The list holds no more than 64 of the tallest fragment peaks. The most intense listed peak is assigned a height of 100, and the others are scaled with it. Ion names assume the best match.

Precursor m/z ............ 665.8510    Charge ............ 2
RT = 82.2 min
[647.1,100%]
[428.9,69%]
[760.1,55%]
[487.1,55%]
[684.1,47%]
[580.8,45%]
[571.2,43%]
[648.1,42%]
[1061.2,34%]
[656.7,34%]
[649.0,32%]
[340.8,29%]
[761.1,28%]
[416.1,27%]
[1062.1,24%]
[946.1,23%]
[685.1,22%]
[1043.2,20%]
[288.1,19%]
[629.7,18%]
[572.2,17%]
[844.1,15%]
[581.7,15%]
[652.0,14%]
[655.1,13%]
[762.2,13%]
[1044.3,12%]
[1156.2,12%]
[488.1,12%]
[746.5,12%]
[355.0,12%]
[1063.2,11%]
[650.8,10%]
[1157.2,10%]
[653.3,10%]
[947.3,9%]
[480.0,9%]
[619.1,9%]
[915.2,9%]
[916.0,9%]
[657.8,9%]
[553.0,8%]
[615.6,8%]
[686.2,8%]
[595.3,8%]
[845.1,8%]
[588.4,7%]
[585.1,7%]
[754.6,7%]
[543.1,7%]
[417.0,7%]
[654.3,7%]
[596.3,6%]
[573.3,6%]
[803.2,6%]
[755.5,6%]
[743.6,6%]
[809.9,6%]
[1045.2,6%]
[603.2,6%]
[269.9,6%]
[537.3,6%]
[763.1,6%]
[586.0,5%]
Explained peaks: 288.1 y2 +LR | 416.1 y3 +Q | 487.1 y4 +A | 647.1 y5 +C(cam) | 760.1 y6 +L | 946.1 y7 +W | 1061.2 y8 +D | 580.8 y9(2+) +V | 571.2 b5 | 684.1 b6 +L | 844.1 b7 +C(cam) | 915.2 b8 +A | 1043.2 b9 +Q | 1156.2 b10 +L | 553.0 b5-H2O | 543.1 a5 | 656.7 precursor-H2O(2+) | 417.0 y3 isotope | 488.1 y4 isotope | 572.2 b5 isotope | 648.1 y5 isotope | 685.1 b6 isotope | 761.1 y6 isotope | 845.1 b7 isotope | 947.3 y7 isotope | 1044.3 b9 isotope | 1062.1 y8 isotope | 1157.2 b10 isotope
Matches:
- GLVDWLC(cam)AQLR (almost certain, 99%)
Cleavages seen: 9 of 10 | Neutral mass: 1329.687 Da

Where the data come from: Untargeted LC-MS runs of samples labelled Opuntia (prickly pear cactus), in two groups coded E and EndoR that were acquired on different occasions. Digestion enzyme: trypsin. Dissociation method: CID. Fragment m/z values are accurate only to about 0.5.